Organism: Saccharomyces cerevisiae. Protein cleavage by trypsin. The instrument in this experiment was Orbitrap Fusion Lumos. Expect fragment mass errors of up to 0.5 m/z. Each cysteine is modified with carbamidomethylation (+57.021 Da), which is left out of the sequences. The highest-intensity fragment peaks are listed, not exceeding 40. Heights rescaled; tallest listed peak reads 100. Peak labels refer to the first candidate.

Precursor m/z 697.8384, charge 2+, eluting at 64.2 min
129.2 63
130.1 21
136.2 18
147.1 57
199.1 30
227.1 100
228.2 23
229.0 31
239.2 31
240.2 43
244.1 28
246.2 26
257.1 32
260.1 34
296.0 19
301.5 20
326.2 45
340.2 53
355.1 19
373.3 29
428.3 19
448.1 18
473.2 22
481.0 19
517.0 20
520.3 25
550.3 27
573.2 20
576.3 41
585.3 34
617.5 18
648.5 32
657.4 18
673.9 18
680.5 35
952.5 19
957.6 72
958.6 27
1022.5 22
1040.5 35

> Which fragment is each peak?
147.1 -> y1, 260.1 -> y2, 373.3 -> y3, 617.5 -> y5, 957.6 -> y8, 257.1 -> b2, 1022.5 -> b8, 129.2 -> y1-H2O, 355.1 -> y3-H2O, 1040.5 -> y9-H3PO4, 239.2 -> b2-H2O, 240.2 -> b2-NH3, 340.2 -> b3-H3PO4, 517.0 -> b4-H2O, 229.0 -> a2, 648.5 -> precursor-H3PO4++, 958.6 -> y8 iso1

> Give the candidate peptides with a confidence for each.
KQT(+79.97)PENEDLLK [99%]